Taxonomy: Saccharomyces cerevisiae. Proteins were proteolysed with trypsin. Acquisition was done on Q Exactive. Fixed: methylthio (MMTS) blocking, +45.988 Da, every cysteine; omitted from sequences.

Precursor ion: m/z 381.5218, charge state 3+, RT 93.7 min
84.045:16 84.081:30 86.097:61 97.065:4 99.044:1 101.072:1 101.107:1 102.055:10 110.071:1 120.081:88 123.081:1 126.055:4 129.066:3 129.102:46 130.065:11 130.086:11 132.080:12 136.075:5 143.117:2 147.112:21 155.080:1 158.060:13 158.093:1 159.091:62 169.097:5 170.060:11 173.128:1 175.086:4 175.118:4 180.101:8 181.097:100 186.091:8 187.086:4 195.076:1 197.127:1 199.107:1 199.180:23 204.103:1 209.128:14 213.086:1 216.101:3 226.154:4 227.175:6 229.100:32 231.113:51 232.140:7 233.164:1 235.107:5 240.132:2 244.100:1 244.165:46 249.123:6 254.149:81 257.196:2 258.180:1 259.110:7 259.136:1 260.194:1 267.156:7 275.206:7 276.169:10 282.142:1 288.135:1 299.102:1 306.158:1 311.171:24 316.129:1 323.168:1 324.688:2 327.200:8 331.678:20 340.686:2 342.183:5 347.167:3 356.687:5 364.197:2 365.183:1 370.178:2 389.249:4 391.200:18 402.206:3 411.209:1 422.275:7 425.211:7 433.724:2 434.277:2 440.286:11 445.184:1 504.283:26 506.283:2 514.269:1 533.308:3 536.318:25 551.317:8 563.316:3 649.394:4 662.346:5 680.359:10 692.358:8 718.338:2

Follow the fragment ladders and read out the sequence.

For precursor m/z 381.5218 and charge 3+: neutral mass 1141.544 Da.

In the y series, reading runs from the C-terminus and begins at water plus a proton (19.018):
y1 147.112: +128.094 = K
y2 275.206: +128.094 = K
y3 422.275: +147.069 = F
y4 551.317: +129.042 = E
y5 680.359: +129.042 = E
Remainder from the last y ion to MH+: 462.19 = a gap of unknown composition

Sequence with mass gaps: <462.19>EEFKK.

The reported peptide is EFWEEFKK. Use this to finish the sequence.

462.19: EFW, 462.190 by calculation
Total: 1141.544 Da calculated, 1141.544 Da from the precursor.

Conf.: high, 99%
Labelled peaks: 84.045: immonium E-H2O, 84.081: immonium K-NH3, 101.107: immonium K, 102.055: a_1, 120.081: immonium F, 129.102: y_1-H2O, 130.086: y_1-NH3, 147.112: y_1, 159.091: immonium W, 249.123: a_2, 257.196: y_2-H2O, 258.180: y_2-NH3, 259.110: b_2-H2O, 267.156: y_4-H2O^2+, 275.206: y_2, 331.678: y_5-H2O^2+, 340.686: y_5^2+, 422.275: y_3, 425.211: y_6-NH3^2+, 433.724: y_6^2+, 445.184: b_3-H2O, 533.308: y_4-H2O, 551.317: y_4, 662.346: y_5-H2O, 680.359: y_5